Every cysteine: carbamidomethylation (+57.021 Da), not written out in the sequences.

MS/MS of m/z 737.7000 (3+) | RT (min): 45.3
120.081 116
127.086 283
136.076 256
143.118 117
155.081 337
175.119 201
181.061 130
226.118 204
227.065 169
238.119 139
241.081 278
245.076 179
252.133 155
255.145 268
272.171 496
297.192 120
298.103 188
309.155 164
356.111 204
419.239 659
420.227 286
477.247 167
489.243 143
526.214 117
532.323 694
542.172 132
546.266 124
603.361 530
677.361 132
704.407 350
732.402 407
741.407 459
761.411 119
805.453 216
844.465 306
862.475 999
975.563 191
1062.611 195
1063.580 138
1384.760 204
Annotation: 120.081 -> imm(F), 127.086 -> int GP-CO, 155.081 -> int GP, 175.119 -> y1+, 226.118 -> int GPA, 227.065 -> b2-H2O+, 245.076 -> b2+, 252.133 -> int GPP, 255.145 -> y2-NH3+, 272.171 -> y2+, 309.155 -> int GPPG, 356.111 -> b3-H2O+, 419.239 -> y3+, 532.323 -> y4+, 542.172 -> b5-H2O+, 603.361 -> y5+, 704.407 -> y6+, 732.402 -> y15-H2O++, 741.407 -> y15++, 761.411 -> y16-NH3++, 805.453 -> y7+, 844.465 -> y8-H2O+, 862.475 -> y8+, 975.563 -> y9+, 1384.760 -> y14+
Assignment: EDEEGLGPPGPASLGTTALFPR - confident
Modified residues: none
Precursor error: -3.3 ppm
Share of listed intensity explained: 76%
Backbone bonds with an ion: 12 of 21
Species: Homo sapiens

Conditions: The analysed material came from Homo sapiens. Method used for fragmentation: HCD.